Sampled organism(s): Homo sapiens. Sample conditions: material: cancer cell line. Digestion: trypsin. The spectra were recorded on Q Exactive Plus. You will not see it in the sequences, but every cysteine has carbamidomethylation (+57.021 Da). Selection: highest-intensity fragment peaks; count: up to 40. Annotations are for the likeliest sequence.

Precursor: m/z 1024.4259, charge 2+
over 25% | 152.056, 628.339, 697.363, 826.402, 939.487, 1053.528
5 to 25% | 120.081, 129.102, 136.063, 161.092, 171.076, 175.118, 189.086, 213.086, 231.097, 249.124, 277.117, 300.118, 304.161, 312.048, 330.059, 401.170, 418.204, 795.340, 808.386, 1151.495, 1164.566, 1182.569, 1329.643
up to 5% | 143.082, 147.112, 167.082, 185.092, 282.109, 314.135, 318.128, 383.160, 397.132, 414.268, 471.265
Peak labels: y1 (175.118), y2 (304.161), y3 (418.204), y5 (628.339), y6 (795.340), y9 (1151.495), b2 (189.086), b3 (318.128), y6-H3PO4 (697.363), y7-H3PO4 (826.402), y8-H3PO4 (939.487), y9-H3PO4 (1053.528), y10-H3PO4 (1182.569), y11-H3PO4 (1329.643), b2-H2O (171.076), b3-H2O (300.118), a2 (161.092), int TE-H2O (213.086), int TE (231.097), int FE-CO (249.124), int FE (277.117), immonium F (120.081)
Best match: STETSDFENIES(ph)PLNER (99%)
Modifications: phosphorylation on S12 | Molecular formula: C81H127N22O38P | Error: -2.3 ppm | Explained intensity: 77% | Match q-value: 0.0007 | Protein: Ubiquitin carboxyl-terminal hydrolase 47 (USP47, Q96K76) | Position in protein: 899-915 | Neutral mass: 2046.837 Da | Residues whose order the peaks leave open: S1-T2, T4-E8, N9-E11, P13-L14